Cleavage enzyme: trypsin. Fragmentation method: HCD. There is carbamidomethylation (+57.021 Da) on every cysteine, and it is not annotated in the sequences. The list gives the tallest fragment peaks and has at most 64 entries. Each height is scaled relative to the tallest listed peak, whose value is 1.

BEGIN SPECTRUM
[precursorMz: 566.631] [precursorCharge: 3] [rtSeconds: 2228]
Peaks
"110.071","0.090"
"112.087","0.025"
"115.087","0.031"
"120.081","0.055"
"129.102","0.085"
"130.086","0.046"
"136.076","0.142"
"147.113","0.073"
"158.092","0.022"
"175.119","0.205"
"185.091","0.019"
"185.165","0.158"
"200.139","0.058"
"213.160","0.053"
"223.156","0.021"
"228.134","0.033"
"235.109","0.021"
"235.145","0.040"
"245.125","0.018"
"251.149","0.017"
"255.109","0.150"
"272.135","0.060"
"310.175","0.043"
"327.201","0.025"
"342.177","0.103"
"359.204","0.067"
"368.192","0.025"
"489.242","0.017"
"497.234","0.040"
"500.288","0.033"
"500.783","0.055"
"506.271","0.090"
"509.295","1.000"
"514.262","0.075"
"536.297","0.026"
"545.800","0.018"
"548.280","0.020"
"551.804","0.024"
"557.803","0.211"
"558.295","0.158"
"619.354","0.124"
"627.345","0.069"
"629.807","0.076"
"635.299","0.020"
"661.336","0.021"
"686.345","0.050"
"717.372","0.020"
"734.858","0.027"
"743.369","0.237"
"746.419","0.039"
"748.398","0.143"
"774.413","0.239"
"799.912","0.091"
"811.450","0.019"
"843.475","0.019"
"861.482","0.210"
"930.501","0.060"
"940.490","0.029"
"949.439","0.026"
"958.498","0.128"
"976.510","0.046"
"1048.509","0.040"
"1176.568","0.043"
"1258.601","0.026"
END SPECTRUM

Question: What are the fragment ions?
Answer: y1 +K (147.113); y2 +Y (310.175); y9++ (548.280); y10 +Y (1258.601); y10++ (629.807); y11++ +I (686.345); y12++ +N (743.369); y13++ +L (799.912); b2 +VL (213.160); b3 +N (327.201); y1-H2O (129.102); y1-NH3 (130.086); y12-NH3++ (734.858); b10-NH3++ (557.803); a2 (185.165); immonium R-NH3 (112.087); immonium Y (136.076)

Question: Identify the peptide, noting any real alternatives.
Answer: VLNIYGRDTVEQYK
Est. probability: 99%

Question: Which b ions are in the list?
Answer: b2 and b3.

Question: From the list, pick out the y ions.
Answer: y1, y2, y9, y10, y11, y12 and y13.

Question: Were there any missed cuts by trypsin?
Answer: 1 missed, following R7.

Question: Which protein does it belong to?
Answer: Unconventional myosin-Id (Myo1d, Q5SYD0, Mus musculus), residues 54 to 67.